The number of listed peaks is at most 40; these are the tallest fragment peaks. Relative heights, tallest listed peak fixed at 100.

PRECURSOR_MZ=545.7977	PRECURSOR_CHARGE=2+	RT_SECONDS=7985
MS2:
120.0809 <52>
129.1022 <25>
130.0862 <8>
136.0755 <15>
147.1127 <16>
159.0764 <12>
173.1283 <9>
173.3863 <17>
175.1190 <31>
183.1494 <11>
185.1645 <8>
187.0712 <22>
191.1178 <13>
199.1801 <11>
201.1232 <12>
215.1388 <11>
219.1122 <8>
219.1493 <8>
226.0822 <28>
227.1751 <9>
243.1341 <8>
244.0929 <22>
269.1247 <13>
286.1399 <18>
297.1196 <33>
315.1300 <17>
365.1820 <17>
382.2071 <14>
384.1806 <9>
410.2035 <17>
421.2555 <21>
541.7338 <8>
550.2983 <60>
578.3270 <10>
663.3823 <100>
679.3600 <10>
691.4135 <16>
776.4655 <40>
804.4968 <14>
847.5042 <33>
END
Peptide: ENALLEFVR, probability 0.99
Modifications: none
Chemical formula: C49H79N13O15
Explained intensity: 61%
Bond coverage: 6 of 8
Order taken from the database: E1-N2, F7-V8
Peak identities: 175.1190 (y1 +R), 421.2555 (y3 +FV), 550.2983 (y4 +E), 663.3823 (y5 +L), 776.4655 (y6 +L), 847.5042 (y7 +A), 244.0929 (b2 +EN), 315.1300 (b3 +A), 226.0822 (b2-H2O), 297.1196 (b3-H2O), 410.2035 (b4-H2O), 199.1801 (LL-CO internal), 215.1388 (LE-CO internal), 227.1751 (LL internal), 243.1341 (LE internal), 120.0809 (imm(F))
Likely also present: DAVLLVFANK (2+, m/z 545.32): 147.1127 (y1), 187.0712 (b2), 286.1399 (b3), 578.3270 (y5), 691.4135 (y6), 804.4968 (y7)

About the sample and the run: The proteins underwent trypsin digestion. Measured on Orbitrap Fusion (HCD).